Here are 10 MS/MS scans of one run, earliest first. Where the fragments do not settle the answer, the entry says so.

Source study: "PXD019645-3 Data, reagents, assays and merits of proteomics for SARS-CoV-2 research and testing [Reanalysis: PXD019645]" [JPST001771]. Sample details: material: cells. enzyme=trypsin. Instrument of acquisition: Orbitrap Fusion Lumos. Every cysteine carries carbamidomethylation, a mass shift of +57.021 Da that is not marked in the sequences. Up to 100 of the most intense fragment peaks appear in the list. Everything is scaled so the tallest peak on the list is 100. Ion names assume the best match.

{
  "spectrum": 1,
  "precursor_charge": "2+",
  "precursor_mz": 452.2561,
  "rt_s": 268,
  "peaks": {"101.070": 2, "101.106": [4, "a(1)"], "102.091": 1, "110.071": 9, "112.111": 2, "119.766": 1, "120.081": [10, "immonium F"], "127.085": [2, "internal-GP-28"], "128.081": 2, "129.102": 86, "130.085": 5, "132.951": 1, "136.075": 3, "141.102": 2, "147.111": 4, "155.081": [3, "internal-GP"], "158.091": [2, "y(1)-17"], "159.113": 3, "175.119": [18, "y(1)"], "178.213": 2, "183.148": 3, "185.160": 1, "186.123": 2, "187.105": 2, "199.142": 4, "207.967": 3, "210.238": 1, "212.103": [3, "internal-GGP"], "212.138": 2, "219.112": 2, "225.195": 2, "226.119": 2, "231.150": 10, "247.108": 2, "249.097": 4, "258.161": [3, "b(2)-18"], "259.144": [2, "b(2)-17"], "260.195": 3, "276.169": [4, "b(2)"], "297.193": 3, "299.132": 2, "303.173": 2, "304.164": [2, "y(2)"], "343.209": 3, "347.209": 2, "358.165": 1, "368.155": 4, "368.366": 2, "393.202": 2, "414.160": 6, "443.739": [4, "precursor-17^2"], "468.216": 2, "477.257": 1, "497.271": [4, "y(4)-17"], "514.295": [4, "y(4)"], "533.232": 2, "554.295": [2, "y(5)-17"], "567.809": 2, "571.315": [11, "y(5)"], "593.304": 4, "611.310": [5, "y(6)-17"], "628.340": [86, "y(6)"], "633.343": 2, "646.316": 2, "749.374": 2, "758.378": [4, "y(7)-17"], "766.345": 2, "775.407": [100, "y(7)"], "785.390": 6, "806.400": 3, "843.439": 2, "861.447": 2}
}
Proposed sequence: KFGGPLER - 0.99
Monoisotopic mass: 902.4974 Da | Precursor mass error: +0.3 ppm | Explained intensity: 55%

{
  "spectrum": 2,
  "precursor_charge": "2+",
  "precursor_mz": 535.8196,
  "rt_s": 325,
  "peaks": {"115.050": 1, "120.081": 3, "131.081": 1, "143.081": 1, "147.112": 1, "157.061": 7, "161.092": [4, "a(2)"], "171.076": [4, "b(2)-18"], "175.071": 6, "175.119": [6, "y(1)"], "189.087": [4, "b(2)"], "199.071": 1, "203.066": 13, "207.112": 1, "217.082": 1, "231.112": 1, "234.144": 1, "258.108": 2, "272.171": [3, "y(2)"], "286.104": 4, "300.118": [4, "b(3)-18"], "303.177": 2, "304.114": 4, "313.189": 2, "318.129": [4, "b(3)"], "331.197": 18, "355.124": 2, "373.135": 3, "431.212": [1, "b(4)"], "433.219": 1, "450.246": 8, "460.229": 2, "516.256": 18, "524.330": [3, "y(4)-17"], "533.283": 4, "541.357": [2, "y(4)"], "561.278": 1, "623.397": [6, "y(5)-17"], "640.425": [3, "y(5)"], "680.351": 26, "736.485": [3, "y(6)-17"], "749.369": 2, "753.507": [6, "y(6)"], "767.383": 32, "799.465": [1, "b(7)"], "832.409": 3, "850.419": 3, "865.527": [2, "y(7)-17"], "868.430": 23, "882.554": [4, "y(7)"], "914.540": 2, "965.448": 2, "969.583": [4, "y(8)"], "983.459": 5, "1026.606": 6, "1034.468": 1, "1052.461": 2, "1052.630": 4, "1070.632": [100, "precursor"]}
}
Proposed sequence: TSEIVLRPR - 0.99
Monoisotopic mass: 1069.6244 Da | Precursor mass error: +0.2 ppm | Explained intensity: 42%

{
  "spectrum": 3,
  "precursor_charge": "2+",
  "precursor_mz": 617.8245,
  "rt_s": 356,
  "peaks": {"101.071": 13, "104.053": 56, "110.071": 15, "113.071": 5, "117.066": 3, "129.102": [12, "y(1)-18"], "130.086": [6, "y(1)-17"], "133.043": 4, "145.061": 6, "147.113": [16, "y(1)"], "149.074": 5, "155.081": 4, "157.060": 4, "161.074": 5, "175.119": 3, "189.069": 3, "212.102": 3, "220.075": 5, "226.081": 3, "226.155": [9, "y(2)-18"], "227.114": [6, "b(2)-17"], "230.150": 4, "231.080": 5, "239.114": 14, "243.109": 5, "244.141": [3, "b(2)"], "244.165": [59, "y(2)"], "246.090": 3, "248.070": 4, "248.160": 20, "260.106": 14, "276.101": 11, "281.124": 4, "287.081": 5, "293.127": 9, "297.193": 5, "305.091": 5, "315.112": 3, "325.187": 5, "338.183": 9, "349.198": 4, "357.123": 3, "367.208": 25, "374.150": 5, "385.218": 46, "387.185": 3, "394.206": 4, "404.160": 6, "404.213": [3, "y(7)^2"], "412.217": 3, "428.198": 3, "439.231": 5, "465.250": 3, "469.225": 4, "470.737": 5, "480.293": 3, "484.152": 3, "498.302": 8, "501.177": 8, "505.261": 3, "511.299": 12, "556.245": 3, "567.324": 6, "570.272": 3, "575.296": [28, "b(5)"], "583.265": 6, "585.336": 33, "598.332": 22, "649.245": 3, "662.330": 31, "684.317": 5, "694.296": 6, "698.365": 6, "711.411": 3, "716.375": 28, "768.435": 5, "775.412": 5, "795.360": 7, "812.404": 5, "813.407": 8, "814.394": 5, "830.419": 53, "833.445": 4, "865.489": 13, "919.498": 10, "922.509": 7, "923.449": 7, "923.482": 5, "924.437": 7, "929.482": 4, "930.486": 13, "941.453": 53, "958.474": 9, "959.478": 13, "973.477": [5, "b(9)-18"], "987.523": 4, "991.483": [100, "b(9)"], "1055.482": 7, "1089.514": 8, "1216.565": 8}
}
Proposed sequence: SRPSFTISDPK - 0.98
Monoisotopic mass: 1233.6354 Da | Precursor mass error: -0.7 ppm | Explained intensity: 23%

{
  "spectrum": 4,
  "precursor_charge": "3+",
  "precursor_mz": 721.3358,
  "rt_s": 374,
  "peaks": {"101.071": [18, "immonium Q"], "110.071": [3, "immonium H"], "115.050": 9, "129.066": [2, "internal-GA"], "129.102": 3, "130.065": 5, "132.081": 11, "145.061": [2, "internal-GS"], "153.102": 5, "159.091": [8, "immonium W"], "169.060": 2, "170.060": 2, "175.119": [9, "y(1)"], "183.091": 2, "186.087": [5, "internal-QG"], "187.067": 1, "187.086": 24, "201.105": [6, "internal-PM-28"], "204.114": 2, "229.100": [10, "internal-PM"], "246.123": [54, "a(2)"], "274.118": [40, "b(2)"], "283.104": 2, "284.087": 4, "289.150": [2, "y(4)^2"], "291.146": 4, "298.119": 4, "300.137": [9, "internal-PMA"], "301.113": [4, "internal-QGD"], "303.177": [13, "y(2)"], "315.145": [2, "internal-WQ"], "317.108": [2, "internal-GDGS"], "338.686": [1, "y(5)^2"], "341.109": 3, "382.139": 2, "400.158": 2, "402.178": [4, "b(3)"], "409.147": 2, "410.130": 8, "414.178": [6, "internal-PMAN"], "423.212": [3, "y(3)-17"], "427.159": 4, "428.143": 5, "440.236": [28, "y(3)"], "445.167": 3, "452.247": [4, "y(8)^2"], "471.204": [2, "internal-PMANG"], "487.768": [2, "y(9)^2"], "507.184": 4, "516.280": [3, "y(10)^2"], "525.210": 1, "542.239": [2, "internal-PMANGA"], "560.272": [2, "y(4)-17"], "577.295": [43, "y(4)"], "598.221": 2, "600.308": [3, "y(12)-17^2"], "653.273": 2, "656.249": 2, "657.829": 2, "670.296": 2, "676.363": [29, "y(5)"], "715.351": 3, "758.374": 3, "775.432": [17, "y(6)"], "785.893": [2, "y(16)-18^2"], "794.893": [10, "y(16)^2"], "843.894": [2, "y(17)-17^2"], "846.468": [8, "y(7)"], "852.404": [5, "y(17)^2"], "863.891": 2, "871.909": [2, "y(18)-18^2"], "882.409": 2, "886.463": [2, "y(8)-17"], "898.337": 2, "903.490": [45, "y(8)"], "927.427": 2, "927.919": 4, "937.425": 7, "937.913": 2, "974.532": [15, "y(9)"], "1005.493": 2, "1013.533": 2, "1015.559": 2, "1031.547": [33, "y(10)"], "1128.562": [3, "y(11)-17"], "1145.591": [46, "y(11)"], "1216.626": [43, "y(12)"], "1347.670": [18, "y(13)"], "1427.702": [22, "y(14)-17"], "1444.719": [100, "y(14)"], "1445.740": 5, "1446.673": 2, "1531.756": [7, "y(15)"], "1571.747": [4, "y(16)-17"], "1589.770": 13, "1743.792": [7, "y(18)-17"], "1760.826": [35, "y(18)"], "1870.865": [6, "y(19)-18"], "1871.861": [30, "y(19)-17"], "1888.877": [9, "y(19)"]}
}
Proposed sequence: SWQGDGSPMANGAGAVVHHQR - 0.99
Monoisotopic mass: 2160.9872 Da | Precursor mass error: -0.7 ppm | Explained intensity: 82%

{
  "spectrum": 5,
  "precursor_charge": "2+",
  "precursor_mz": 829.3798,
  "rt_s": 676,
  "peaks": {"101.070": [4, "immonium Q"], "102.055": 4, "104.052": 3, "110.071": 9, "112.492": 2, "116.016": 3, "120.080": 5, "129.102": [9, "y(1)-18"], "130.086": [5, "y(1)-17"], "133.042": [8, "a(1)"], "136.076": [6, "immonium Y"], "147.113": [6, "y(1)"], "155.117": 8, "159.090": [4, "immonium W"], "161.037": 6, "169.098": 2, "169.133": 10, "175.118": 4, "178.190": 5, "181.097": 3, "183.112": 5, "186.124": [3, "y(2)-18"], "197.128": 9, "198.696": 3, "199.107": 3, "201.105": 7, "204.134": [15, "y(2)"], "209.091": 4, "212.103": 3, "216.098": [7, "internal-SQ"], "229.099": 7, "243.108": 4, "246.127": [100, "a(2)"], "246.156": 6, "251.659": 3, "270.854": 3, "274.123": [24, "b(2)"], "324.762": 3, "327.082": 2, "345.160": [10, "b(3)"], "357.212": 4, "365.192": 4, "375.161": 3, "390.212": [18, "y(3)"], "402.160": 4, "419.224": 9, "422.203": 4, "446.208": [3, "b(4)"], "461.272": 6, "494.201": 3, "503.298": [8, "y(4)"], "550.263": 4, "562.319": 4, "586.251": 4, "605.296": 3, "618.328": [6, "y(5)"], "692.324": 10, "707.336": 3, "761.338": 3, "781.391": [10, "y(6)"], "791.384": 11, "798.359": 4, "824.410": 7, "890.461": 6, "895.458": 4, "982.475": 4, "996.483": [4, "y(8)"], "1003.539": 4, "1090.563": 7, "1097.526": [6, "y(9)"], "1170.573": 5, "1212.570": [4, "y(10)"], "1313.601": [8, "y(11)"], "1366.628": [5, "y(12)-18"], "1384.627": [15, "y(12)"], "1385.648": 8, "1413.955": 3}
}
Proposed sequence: CIATDTSQYDLWGK - 0.99
Monoisotopic mass: 1656.7454 Da | Precursor mass error: -0.2 ppm | Explained intensity: 53%

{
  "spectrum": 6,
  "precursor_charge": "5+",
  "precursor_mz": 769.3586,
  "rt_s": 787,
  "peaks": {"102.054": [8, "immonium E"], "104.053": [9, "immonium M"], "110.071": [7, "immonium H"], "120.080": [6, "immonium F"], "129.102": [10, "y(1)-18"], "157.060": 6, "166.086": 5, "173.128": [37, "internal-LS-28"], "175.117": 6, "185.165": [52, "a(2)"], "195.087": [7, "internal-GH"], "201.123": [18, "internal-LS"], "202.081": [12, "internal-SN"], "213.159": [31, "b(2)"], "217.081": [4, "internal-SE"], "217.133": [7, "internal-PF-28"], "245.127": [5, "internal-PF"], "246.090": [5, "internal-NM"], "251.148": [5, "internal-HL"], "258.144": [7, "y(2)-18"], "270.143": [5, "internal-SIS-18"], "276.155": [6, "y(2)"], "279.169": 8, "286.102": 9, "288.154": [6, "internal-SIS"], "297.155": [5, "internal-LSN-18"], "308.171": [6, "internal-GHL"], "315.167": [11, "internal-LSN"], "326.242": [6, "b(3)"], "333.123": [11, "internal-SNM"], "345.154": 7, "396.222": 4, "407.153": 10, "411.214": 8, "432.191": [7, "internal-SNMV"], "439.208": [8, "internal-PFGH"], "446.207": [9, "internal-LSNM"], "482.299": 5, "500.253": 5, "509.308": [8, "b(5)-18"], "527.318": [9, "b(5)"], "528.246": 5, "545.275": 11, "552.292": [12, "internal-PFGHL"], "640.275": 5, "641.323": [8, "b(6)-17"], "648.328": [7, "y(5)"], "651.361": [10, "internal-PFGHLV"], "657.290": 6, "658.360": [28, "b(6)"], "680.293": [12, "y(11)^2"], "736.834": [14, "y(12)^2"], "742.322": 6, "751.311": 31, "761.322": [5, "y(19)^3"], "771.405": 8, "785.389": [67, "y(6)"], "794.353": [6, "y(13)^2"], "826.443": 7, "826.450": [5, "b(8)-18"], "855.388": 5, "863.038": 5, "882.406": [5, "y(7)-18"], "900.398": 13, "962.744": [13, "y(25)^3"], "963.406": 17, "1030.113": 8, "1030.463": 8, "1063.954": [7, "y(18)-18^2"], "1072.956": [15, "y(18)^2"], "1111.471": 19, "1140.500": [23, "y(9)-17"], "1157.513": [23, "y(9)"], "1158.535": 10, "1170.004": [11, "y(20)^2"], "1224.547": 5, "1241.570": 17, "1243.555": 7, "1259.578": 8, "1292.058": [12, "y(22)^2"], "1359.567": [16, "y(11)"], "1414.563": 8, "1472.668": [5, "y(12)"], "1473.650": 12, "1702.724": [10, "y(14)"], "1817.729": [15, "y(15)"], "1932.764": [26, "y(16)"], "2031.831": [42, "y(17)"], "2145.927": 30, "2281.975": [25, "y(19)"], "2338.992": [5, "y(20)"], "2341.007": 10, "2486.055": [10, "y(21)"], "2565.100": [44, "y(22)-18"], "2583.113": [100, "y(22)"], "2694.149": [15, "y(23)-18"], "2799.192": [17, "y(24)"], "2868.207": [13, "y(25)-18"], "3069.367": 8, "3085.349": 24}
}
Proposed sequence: VILSNMVSISSEPFGHLVDDDDISDQEDHRSEEK - 0.99
Monoisotopic mass: 3841.7589 Da | Precursor mass error: -0.6 ppm | Explained intensity: 72%

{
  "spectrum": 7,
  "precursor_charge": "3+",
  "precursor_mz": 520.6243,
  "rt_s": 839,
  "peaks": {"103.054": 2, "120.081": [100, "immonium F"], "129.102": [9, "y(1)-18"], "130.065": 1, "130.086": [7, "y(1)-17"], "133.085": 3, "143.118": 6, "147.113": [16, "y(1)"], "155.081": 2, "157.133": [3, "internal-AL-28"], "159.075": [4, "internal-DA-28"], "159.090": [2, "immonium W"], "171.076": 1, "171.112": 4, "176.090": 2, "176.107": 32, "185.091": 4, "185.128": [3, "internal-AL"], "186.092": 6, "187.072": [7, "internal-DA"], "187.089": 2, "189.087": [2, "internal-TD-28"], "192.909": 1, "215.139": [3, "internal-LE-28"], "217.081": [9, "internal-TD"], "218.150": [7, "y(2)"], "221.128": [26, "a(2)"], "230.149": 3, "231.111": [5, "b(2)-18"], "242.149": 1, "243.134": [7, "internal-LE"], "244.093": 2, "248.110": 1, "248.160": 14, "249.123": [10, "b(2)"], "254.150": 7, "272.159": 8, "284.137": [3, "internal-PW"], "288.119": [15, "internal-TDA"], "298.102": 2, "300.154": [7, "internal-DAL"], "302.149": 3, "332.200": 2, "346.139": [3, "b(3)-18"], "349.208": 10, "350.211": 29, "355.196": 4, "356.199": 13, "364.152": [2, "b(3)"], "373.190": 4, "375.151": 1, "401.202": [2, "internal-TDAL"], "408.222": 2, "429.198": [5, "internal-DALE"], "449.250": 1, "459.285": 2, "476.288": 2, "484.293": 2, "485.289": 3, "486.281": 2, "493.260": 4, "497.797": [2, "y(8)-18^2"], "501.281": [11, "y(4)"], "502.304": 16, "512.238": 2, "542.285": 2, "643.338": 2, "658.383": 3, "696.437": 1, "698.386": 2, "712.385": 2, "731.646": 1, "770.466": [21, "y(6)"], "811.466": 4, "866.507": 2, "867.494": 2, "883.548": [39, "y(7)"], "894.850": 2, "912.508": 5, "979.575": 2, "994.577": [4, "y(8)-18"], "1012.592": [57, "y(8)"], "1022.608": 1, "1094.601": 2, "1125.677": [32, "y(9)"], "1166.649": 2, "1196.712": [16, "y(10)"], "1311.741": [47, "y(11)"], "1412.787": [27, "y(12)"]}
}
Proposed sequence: FTDALELLRPWAK - 0.99
Monoisotopic mass: 1558.8508 Da | Precursor mass error: +0.2 ppm | Explained intensity: 68%

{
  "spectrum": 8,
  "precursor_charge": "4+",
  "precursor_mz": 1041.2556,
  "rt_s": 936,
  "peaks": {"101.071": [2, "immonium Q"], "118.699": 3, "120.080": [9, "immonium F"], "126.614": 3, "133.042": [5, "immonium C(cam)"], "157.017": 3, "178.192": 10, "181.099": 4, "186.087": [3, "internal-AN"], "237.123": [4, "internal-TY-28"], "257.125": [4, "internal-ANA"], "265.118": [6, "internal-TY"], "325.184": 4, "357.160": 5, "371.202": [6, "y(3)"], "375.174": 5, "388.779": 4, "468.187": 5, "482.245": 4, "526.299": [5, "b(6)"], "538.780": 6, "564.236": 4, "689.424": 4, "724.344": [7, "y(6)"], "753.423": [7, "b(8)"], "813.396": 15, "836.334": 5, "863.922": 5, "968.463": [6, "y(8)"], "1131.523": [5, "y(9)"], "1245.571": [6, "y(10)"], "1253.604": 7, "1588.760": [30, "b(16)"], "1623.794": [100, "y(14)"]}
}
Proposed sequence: VGAGLQNLGNTCFANAALQCLTYTPPLANYMLSHEHSK - 0.60

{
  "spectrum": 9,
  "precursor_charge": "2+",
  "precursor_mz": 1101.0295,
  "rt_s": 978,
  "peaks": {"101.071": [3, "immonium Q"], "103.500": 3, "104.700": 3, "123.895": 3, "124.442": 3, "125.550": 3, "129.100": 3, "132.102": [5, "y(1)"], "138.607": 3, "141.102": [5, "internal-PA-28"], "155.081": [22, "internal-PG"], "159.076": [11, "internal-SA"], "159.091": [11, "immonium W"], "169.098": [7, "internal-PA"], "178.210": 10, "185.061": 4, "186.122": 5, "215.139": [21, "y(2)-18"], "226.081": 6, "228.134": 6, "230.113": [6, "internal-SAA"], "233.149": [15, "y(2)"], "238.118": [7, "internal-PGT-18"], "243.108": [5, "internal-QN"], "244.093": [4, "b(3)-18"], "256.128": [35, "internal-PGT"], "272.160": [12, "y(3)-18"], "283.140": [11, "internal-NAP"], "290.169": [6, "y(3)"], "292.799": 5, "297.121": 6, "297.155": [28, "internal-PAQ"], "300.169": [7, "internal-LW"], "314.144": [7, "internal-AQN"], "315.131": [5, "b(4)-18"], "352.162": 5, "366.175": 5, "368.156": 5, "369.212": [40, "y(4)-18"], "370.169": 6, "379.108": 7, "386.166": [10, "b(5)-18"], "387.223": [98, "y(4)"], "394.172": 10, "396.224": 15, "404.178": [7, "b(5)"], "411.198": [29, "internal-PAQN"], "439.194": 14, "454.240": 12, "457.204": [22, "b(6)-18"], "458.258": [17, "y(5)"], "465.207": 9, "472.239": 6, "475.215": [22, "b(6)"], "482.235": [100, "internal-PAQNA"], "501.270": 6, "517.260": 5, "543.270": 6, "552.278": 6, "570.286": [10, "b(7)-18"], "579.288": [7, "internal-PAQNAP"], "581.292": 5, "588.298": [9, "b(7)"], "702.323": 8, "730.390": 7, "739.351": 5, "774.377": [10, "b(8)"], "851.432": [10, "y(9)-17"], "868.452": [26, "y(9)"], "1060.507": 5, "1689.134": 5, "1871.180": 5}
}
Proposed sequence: SSSAAALWMEEGLPAQNAPGTL - 0.90
Monoisotopic mass: 2200.0470 Da | Precursor mass error: -1.2 ppm | Explained intensity: 75%

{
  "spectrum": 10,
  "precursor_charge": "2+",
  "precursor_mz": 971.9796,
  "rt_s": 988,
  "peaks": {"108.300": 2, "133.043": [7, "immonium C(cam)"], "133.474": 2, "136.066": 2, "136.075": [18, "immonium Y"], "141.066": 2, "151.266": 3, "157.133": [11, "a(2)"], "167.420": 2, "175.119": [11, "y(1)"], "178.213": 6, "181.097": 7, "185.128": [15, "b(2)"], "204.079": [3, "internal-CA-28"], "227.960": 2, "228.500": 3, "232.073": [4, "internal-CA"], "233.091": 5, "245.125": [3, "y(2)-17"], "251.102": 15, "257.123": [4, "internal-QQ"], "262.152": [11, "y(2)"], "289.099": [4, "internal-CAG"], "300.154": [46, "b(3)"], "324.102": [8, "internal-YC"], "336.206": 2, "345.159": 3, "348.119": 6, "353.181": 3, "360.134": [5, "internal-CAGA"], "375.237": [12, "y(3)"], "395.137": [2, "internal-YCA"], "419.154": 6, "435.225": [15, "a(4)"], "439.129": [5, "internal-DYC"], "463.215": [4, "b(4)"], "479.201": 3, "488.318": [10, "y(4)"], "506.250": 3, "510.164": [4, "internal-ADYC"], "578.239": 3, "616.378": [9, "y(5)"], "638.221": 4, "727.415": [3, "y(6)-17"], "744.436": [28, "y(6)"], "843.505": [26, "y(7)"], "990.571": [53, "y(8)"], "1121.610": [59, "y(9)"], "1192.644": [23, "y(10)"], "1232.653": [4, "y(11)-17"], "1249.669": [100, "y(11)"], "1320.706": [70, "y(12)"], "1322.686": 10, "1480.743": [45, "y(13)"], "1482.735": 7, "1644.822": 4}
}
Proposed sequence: LADYCAGAMFVQQLLSR - 0.99
Monoisotopic mass: 1941.9441 Da | Precursor mass error: +0.3 ppm | Explained intensity: 86%